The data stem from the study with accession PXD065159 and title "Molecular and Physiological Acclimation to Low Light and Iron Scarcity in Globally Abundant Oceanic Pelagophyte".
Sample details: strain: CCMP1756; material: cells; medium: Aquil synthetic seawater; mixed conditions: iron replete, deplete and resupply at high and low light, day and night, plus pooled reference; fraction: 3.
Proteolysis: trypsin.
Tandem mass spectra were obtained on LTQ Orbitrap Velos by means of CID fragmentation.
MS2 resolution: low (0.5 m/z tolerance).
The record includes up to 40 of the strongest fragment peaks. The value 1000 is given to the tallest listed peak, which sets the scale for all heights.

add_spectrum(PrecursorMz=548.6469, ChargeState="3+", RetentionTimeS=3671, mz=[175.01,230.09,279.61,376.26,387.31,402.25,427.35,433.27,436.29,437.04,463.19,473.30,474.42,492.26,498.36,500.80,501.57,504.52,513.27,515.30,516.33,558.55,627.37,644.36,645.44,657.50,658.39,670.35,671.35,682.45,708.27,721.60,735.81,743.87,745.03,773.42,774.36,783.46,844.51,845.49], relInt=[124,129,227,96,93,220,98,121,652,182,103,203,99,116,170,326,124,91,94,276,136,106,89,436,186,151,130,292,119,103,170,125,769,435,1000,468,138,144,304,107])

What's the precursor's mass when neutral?
Computed: 1642.919 Da. Method: (m/z − 1.00728) × 3.

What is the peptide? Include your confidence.
[+229.1629]-TALEEALENLRR [high]

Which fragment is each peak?
- 175.01: y1+
- 402.25: b2+
- 427.35: y7-H2O++ or y3-NH3+
- 436.29: y7++
- 500.80: y8++
- 515.30: b3+
- 644.36: b4+
- 645.44: b4+ iso1
- 657.50: y11++ or b10++
- 670.35: y5-NH3+
- 671.35: y5-NH3+ iso1
- 735.81: b11++
- 773.42: b5+
- 774.36: b5+ iso1
- 783.46: y6-NH3+
- 844.51: b6+
- 845.49: b6+ iso1